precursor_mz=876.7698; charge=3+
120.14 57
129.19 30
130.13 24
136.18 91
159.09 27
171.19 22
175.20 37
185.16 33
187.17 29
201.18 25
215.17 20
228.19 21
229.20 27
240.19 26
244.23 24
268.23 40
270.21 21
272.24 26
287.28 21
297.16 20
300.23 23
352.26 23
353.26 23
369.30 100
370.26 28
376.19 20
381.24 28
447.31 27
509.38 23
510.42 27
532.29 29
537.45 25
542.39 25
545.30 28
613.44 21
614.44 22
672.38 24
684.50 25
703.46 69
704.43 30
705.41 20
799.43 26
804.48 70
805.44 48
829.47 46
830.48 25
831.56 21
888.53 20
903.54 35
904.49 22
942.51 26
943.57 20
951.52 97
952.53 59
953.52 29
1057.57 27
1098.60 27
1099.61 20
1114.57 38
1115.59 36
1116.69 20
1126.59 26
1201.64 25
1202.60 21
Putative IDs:
1. LGVPGIIEGFDIDTSYFTGNYPPR	0.99
Chemical formula: C122H178N28O37
Calculated monoisotopic mass: 2627.2908 Da
Precursor error: -1.2 ppm
Intensity explained: 47%
From protein: Allantoate amidinohydrolase (A0A913YUL6)
Location: 80-103
Observed mass: 2627.288 Da
Fragment matches:
120.14 57 immonium F
129.19 30 unassigned
130.13 24 unassigned
136.18 91 immonium Y
159.09 27 unassigned
171.19 22 b2
175.20 37 y1
185.16 33 y3^2
187.17 29 unassigned
201.18 25 unassigned
215.17 20 unassigned
228.19 21 unassigned
229.20 27 unassigned
240.19 26 unassigned
244.23 24 unassigned
268.23 40 unassigned
270.21 21 b3
272.24 26 y2
287.28 21 unassigned
297.16 20 unassigned
300.23 23 unassigned
352.26 23 y3-17 or y6^2
353.26 23 unassigned
369.30 100 y3
370.26 28 y3 13C
376.19 20 unassigned
381.24 28 unassigned
447.31 27 unassigned
509.38 23 a6
510.42 27 unassigned
532.29 29 y4
537.45 25 b6
542.39 25 unassigned
545.30 28 unassigned
613.44 21 unassigned
614.44 22 unassigned
672.38 24 unassigned
684.50 25 unassigned
703.46 69 y6
704.43 30 y6 13C
705.41 20 unassigned
799.43 26 unassigned
804.48 70 y7
805.44 48 unassigned
829.47 46 unassigned
830.48 25 unassigned
831.56 21 unassigned
888.53 20 unassigned
903.54 35 unassigned
904.49 22 unassigned
942.51 26 unassigned
943.57 20 unassigned
951.52 97 y8
952.53 59 y8 13C
953.52 29 unassigned
1057.57 27 unassigned
1098.60 27 b11
1099.61 20 b11 13C
1114.57 38 y9
1115.59 36 unassigned
1116.69 20 unassigned
1126.59 26 unassigned
1201.64 25 y10
1202.60 21 y10 13C

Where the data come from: Organism: Exaiptasia diaphana. Sample details: material: host tissue fraction (symbionts removed). The proteins had been digested by trypsin. Instrument used: Orbitrap Fusion Lumos. Fragmentation used: HCD. MS2 resolution: low (0.5 m/z tolerance).